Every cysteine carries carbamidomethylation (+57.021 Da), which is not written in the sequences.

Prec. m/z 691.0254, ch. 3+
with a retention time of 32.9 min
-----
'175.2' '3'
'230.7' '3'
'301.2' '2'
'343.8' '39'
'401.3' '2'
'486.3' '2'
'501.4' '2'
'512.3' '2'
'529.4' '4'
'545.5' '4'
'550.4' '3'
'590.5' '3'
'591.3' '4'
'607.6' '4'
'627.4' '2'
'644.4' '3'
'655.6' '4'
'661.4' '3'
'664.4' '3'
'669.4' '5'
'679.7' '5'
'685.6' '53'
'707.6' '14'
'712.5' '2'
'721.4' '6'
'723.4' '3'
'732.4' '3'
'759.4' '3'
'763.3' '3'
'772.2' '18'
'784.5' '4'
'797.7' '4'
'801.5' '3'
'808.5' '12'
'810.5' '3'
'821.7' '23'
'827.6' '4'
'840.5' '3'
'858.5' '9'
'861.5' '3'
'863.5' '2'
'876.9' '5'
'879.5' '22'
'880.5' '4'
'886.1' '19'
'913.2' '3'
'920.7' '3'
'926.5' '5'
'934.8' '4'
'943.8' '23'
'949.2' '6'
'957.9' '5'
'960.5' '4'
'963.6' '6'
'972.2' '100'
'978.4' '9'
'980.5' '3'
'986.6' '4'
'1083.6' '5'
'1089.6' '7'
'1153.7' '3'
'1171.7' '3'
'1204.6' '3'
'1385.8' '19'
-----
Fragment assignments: y1 = 175.2 | b3 = 301.2 | y5 2+ = 343.8 | b9 2+ = 486.3 | b5-NH3 = 512.3 | b5 = 529.4 | y10 2+ = 607.6 | y5-NH3 = 669.4 | y12 2+ = 707.6 | b7 = 759.4 | y13 2+ = 772.2 | y6-NH3 = 784.5 | y6 = 801.5 | y14 2+ = 821.7 | b8-H2O = 840.5 | b8 = 858.5 | y15 2+ = 886.1 | y16 2+ = 943.8 | b17 2+ = 949.2 | y17 2+ = 972.2 | b11-H2O = 1153.7 | b11 = 1171.7 | b13 = 1385.8
Call: KGDEVETVILSVDPERER (confidence 99%)
Elemental formula: C87H147N25O33; Theoretical neutral mass: 2070.0593 Da; Error: -2.4 ppm; Intensity explained: 57%; Precursor neutral mass: 2070.054 Da; Stretches of unproven order: L10-S11, P14-E17

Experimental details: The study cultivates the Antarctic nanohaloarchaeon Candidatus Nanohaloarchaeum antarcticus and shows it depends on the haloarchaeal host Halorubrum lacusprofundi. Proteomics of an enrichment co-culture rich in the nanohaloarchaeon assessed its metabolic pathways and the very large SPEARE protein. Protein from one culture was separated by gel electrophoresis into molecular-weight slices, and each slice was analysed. Sample details: run type: fraction series; organism: Candidatus Nanohaloarchaeum antarcticus with Halorubrum lacusprofundi (enrichment co-culture); material: cells (whole cell protein extract); extract: SDS-PAGE gel slice, in-gel trypsin digest; fraction: gel slice 52-95 kDa. Enzyme: trypsin. Acquisition instrument: Orbitrap Fusion Lumos. MS2 resolution: low (0.5 m/z tolerance).